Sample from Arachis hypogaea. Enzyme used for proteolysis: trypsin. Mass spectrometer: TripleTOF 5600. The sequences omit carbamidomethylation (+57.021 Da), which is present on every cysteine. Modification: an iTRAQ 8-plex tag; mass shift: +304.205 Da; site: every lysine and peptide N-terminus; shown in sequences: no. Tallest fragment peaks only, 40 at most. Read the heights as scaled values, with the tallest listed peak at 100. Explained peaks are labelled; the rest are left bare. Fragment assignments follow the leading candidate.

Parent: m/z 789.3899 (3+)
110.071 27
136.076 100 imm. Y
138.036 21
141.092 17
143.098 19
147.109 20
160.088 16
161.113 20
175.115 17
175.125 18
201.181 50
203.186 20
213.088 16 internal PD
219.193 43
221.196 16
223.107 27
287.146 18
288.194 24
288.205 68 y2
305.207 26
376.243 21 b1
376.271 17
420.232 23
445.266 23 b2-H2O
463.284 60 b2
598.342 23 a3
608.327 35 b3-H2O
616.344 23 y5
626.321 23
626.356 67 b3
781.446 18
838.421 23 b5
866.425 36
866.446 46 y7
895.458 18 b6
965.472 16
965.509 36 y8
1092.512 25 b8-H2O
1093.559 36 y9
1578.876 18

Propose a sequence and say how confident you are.
ASYPDGQSYQVSYNVDLR (confidence 0.99)

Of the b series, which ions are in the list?
b1, b2, b3, b5 and b6.

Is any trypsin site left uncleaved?
Missed sites: 0.